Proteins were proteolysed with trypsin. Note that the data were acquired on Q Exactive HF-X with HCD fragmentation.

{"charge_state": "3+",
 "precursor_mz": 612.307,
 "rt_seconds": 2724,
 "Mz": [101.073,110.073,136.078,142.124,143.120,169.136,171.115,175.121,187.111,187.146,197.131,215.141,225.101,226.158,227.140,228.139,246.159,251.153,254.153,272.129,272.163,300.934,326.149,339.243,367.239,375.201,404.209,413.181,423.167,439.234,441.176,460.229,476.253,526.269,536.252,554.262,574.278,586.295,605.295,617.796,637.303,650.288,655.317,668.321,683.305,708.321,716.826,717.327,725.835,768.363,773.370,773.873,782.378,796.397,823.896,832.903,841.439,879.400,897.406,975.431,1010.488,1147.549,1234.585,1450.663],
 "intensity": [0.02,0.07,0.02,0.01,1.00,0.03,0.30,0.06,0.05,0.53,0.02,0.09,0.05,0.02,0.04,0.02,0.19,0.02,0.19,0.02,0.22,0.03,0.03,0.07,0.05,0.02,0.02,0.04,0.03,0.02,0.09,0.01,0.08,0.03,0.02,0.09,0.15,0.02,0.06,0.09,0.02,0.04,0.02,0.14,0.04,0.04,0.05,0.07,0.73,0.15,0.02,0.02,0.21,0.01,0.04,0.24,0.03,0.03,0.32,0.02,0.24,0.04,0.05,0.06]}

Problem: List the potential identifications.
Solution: GITIN(+0.98)TSHIEYETEAR
Confidence: confident

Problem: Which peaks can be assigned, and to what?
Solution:
175.121 y1+
246.159 y2+
375.201 y3+
476.253 y4+
605.295 y5+
768.363 y6+
897.406 y7+
1010.488 y8+
1147.549 y9+
574.278 y9++
1234.585 y10+
617.796 y10++
668.321 y11++
1450.663 y12+
725.835 y12++
782.378 y13++
832.903 y14++
171.115 b2+
272.163 b3+
879.400 y7-H2O+
716.826 y12-H2O++
717.327 y12-NH3++
773.370 y13-H2O++
823.896 y14-H2O++
254.153 b3-H2O+
367.239 b4-H2O+
404.209 b8-H2O++
143.120 a2+
187.146 IT-CO internal
197.131 IT-H2O internal
215.141 IT internal
225.101 SH internal
251.153 HI internal
326.149 TSH internal
439.234 TSHI internal
441.176 N(+0.98)TSH internal
110.073 imm H
136.078 imm Y
773.873 y13-H2O++ M+1

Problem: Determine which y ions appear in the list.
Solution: y1, y2, y3, y4, y5, y6, y7, y8, y9, y10, y11, y12, y13 and y14.